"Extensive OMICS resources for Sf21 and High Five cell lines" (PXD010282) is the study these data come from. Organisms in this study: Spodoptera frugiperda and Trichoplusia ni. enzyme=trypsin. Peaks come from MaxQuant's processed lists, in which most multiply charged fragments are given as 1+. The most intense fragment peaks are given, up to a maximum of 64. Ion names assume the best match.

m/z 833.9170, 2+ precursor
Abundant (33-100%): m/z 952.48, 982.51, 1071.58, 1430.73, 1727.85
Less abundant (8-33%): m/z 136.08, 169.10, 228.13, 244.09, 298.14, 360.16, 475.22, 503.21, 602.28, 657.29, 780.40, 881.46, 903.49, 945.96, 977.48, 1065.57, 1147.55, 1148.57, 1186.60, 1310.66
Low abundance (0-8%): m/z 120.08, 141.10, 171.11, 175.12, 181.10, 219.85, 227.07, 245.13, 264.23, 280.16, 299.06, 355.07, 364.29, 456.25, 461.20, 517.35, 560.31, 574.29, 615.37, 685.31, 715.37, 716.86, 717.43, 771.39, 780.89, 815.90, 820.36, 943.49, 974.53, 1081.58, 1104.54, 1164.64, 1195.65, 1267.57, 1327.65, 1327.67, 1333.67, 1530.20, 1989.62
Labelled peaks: y1 +R 175.12, y5 615.37, y8 +FGY 982.51, y9 +V 1081.58, y10 +N 1195.65, y11 +D 1310.66, b2 +DQ 244.09, b6 685.31, b2-NH3 227.07, Imm-F 120.08, Imm-Y 136.08
ID: DQIDNVFGYPMLVR
Reliability: almost certain, 99%
Modified residues: none; Monoisotopic mass: 1665.8185 Da; Matched intensity: 17%; Cleavages seen: 7 of 13; Protein match: Ribonuclease (LOC113497958, A0A7E5VZ87); Organism: Trichoplusia ni